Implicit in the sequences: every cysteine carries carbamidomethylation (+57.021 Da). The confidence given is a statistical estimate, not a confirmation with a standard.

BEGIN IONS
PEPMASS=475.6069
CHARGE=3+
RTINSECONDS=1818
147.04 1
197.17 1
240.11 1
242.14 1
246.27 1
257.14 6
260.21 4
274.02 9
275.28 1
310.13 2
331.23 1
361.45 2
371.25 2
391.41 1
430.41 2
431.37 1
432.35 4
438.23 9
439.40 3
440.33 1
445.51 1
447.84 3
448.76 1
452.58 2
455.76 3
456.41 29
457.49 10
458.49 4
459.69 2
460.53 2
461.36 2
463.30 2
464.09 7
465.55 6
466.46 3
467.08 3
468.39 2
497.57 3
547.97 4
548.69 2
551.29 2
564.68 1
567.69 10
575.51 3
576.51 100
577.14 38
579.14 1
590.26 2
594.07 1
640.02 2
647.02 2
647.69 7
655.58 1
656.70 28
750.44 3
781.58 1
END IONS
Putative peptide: LCGTVLGGPKLPGR (0.99)
Calculated monoisotopic mass: 1423.7970 Da
Precursor mass error: +1.3 ppm
Share of listed intensity explained: 48%
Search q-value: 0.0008
Fragment matches: 274.02 is b2 | 438.23 is y13 3+ | 447.84 is y9 2+ | 497.57 is y10 2+ | 547.97 is y11 2+ | 567.69 is y12-H2O 2+ or y12-NH3 2+ | 576.51 is y12 2+ | 656.70 is y13 2+

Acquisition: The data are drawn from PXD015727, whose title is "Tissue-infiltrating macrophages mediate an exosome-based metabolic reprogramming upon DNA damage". Derived from Mus musculus. Sample details: run type: fraction series; material: bone marrow-derived macrophage conditioned medium; medium: serum-free medium; time: 24 hours culture; extract: SDS-PAGE gel slices, in-gel trypsin digest. Cleavage enzyme: trypsin. MS instrument: LTQ Orbitrap. Fragment tolerance: 0.5 m/z.